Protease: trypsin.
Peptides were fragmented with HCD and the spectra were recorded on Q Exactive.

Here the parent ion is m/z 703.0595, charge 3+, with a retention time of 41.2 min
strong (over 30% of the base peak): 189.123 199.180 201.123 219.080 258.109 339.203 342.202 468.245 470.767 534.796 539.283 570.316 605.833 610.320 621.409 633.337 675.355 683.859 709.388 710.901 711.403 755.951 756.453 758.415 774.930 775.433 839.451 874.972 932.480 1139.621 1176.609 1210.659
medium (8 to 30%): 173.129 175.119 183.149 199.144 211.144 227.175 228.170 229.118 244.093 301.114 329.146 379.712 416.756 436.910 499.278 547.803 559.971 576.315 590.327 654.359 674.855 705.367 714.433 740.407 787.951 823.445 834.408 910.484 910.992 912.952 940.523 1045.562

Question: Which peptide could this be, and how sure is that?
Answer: KVHDFLTVGAAAPLQEAAVVA
P(correct): 0.99
Also possible: n/a

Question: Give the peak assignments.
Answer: 189.123: y2; 228.170: b2; 740.407: b6; 940.523: b8; 470.767: b8 2+; 499.278: b9 2+; 534.796: b10 2+; 1139.621: b11; 570.316: b11 2+; 1210.659: b12; 605.833: b12 2+; 654.359: b13 2+; 710.901: b14 2+; 774.930: b15 2+; 839.451: b16 2+; 874.972: b17 2+; 910.484: b18 2+; 211.144: b2-NH3; 823.445: b7-H2O; 329.146: int(QEA); 339.203: int(PLQ); 468.245: int(PLQE); 539.283: int(PLQEA); 610.320: int(PLQEAA); 711.403: b14 2+ isotope; 775.433: b15 2+ isotope; 910.992: b18 2+ isotope

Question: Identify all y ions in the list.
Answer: y2.